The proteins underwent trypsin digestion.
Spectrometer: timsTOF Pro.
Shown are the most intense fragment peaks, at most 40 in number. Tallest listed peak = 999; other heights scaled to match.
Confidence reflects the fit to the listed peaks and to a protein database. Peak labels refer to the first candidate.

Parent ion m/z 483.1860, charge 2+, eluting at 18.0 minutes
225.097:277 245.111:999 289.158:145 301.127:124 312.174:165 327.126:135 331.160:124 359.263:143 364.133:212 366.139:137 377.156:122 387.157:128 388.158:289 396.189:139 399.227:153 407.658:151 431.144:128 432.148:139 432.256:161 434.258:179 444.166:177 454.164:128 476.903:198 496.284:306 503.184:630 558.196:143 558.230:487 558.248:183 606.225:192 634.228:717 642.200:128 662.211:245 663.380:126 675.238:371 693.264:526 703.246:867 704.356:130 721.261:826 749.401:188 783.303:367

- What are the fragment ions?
  225.097 b2, 245.111 y2, 301.127 HY internal, 388.158 b3, 503.184 b4, 606.225 a5, 634.228 b5, 693.264 a6, 703.246 b6-H2O, 721.261 b6

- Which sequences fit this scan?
  SHYDMSPE (95%)

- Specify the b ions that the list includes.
  b2, b3, b4, b5 and b6.

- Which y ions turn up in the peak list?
  y2.

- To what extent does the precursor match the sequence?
  The calculated m/z equals 483.1871; accordingly, the error equals -2.3 ppm.

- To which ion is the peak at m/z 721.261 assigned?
  The signal at m/z 721.261 is annotated b6: the first 6 residues (SHYDMS), charge 1+.